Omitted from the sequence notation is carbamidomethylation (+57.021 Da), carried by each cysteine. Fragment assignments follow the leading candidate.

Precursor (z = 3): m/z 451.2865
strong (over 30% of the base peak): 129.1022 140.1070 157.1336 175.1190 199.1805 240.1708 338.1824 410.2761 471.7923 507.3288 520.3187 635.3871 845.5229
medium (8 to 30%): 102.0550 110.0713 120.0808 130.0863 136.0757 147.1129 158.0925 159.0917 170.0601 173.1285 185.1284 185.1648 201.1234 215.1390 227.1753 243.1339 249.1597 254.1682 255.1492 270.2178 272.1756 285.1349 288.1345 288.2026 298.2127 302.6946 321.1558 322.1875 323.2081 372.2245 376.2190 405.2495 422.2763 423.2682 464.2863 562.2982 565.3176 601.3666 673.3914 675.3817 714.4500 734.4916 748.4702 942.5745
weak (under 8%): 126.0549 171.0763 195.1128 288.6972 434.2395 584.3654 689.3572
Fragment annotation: 175.1190 (y1 +R) | 338.1824 (y2 +Y) | 635.3871 (y4 +K[Propionyl]L) | 748.4702 (y5 +I) | 845.5229 (y6 +P) | 423.2682 (y6^2) | 942.5745 (y7 +P) | 471.7923 (y7^2) | 520.3187 (y8^2 +P) | 584.3654 (y9^2 +K) | 185.1284 (b2 +AL) | 410.2761 (b4 +KP) | 507.3288 (b5 +P) | 254.1682 (b5^2) | 302.6946 (b6^2 +P) | 158.0925 (y1-17) | 321.1558 (y2-17) | 434.2395 (y3-17) | 157.1336 (a2) | 195.1128 (int PP) | 270.2178 (int IK[Propionyl]-28) | 298.2127 (int IK[Propionyl]) | 323.2081 (int KPP) | 405.2495 (int PPPI) | 136.0757 (immonium Y)
Peptide candidates:
1) ALKPPPIK[Propionyl]LYR (fairly high, 90%)
Modifications: propionylation on K8
Error: -0.8 ppm
Matched intensity: 49%
Protein: X-ray repair cross-complementing protein 6 (XRCC6, P12956)
Protein positions: 280-290
Measured neutral mass: 1350.838 Da
Order taken from the database: A1-L2, K8-L9

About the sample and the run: The study's record names Escherichia coli and Homo sapiens. Recorded for this sample: strain: A549; material: cells; treatment: 4% formaldehyde fixation; dose: 1 mM labeling reagent; time: 30 min labeling; medium: Ham's F-12K with 10% FBS. Enzymatic digestion was performed using trypsin. The mass spectrometer used was Orbitrap Eclipse, with HCD as the fragmentation method.